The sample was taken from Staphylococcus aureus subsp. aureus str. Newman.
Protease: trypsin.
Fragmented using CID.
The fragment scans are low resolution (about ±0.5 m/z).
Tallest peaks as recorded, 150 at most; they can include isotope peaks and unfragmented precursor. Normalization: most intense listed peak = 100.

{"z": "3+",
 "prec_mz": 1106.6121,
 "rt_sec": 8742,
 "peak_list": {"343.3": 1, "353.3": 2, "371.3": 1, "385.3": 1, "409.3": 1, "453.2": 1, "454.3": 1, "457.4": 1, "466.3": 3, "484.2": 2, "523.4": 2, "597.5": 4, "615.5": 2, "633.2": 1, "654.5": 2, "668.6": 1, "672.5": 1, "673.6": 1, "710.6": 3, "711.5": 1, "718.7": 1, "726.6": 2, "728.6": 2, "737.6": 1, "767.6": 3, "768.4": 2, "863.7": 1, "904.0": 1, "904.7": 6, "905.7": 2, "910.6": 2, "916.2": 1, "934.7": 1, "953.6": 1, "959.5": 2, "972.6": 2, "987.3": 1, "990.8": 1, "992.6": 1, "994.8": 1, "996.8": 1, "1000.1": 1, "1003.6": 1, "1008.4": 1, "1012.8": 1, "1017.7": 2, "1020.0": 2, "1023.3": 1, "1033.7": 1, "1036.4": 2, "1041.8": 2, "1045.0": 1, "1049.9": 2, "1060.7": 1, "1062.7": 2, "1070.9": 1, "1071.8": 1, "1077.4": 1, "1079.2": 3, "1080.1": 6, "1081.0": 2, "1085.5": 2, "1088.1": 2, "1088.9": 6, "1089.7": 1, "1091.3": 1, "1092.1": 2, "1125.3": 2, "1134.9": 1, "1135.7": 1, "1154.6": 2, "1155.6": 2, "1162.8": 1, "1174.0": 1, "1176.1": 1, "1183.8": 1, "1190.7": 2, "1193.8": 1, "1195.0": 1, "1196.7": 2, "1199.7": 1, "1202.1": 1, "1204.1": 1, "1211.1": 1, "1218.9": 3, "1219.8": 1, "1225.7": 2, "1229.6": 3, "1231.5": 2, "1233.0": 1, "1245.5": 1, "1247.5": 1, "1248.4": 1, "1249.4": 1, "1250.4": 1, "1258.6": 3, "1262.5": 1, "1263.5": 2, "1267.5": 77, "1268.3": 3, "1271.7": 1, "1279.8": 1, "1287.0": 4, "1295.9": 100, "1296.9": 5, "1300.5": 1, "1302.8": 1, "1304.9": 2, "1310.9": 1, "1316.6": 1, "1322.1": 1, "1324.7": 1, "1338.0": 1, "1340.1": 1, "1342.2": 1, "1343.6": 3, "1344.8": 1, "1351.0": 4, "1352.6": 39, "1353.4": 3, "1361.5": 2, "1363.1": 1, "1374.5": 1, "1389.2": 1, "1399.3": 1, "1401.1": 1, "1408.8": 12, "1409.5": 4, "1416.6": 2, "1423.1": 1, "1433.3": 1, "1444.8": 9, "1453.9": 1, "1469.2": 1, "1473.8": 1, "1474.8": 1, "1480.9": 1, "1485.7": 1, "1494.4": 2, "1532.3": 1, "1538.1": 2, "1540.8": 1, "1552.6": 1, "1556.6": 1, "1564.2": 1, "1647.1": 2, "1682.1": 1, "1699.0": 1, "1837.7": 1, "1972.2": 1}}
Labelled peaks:
904.7 → y8
1218.9 → y23²⁺
1295.9 → y25²⁺ +GP
1352.6 → y26²⁺ +I
1408.8 → y27²⁺ +I
1444.8 → y28²⁺ +A
615.5 → b6
728.6 → b7 +I
484.2 → b5-H2O
597.5 → b6-H2O
1267.5 → y24²⁺ or b14
905.7 → y8 isotope
Best hit: MLSVAIIGPGAVGTTIAYELQQSLPHTTLIGR(+10.01) (0.90)
Modified residues: a heavy SILAC label on R32 | Calculated monoisotopic mass: 3316.8093 Da | Mass error: +1.6 ppm | Matched intensity: 54% | Bonds covered: 6 of 31 | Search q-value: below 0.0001 | Protein match: 2-dehydropantoate 2-reductase (panE, A0A0H3KJ19) | Precursor neutral mass: 3316.814 Da | Order taken from the database: M1-V4, G8-P9, G10-L24, P25-R32